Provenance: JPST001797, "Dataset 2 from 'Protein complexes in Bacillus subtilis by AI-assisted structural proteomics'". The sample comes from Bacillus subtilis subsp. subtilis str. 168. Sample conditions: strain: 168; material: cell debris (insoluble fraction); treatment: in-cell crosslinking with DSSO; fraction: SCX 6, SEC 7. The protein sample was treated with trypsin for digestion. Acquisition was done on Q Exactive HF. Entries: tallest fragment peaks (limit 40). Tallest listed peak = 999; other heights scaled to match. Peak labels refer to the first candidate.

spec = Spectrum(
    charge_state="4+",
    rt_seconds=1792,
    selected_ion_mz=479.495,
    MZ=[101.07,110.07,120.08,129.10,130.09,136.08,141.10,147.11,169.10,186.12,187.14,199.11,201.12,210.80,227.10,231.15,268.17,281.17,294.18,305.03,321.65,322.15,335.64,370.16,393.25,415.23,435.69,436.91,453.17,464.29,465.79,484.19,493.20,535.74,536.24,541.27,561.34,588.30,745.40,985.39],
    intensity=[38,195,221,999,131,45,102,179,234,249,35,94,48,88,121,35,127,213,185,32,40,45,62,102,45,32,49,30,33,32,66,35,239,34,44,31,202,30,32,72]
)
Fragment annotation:
- H immonium, 110.07
- F immonium, 120.08
- y1-H2O, 129.10
- y1-NH3, 130.09
- Y immonium, 136.08
- internal PA-CO, 141.10
- y1, 147.11
- internal PA, 169.10
- internal GK, 186.12
- a2, 199.11
- b2, 227.10
- internal PAV, 268.17
- y5^2, 281.17
- y2, 294.18
- y3, 393.25
- internal PAVF, 415.23
- y4, 464.29
- y9^2, 465.79
- b8-H2O^2, 484.19
- b8^2, 493.20
- b15^3, 541.27
- y5, 561.34
- b8, 985.39
Putative peptide: PEEYHAEELAGKPAVFK, high
Modified residues: none; Explained intensity: 83%; Bonds covered: 7 of 16; Protein: Trigger factor (tig, A0AAX3RSR3); Location: 220-236; Specificity: one end was not made by the enzyme; Stretches of unproven order: P1-E2, E3-E8, L9-K12